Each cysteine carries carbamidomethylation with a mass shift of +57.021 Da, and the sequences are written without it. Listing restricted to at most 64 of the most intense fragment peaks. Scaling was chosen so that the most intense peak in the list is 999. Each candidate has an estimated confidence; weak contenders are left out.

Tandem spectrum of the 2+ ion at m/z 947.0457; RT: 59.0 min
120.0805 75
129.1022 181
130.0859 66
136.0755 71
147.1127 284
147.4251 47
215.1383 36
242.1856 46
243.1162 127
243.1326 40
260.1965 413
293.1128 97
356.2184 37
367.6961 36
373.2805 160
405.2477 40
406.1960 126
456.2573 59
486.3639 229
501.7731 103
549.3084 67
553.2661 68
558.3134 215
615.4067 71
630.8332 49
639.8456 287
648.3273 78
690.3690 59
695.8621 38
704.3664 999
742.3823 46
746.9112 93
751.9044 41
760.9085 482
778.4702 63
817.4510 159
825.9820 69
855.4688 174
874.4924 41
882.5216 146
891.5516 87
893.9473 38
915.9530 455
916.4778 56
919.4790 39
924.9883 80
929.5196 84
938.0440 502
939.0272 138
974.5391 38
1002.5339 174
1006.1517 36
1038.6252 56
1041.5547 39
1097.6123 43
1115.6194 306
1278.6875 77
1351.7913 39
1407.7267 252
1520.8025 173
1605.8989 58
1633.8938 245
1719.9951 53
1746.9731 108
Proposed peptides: {"ELGRSQALFLYELLLK": 0.99}
Chemical formula: C89H145N21O24; Theoretical neutral mass: 1892.0771 Da; Share of listed intensity explained: 81%; Observed mass: 1892.077 Da; Stretches of unproven order: G3-R4, S5-A7
Annotated peaks: 120.0805 [Imm-F], 129.1022 [y1-H2O], 130.0859 [y1-NH3], 136.0755 [Imm-Y], 147.1127 [y1], 215.1383 [a2], 242.1856 [y2-H2O], 243.1326 [b2], 260.1965 [y2], 293.1128 [internal-YE], 356.2184 [internal-ELL], 373.2805 [y3], 406.1960 [internal-LYE], 456.2573 [b4], 486.3639 [y4], 501.7731 [b9++], 549.3084 [b10-H2O++], 553.2661 [internal-FLYE], 558.3134 [b10++], 615.4067 [y5], 639.8456 [b11++], 704.3664 [b12++], 742.3823 [b7], 751.9044 [b13-H2O++], 760.9085 [b13++], 778.4702 [y6], 817.4510 [b14++], 825.9820 [y14++], 855.4688 [b8], 882.5216 [y15++], 891.5516 [y7], 938.0440 [precursor-H2O++], 974.5391 [a9], 1002.5339 [b9], 1038.6252 [y8], 1097.6123 [b10-H2O], 1115.6194 [b10], 1278.6875 [b11], 1407.7267 [b12], 1520.8025 [b13], 1605.8989 [a14], 1633.8938 [b14], 1746.9731 [b15]

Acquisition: Sample details: run type: standard. Fragmentation: HCD. Source: synthetic peptides.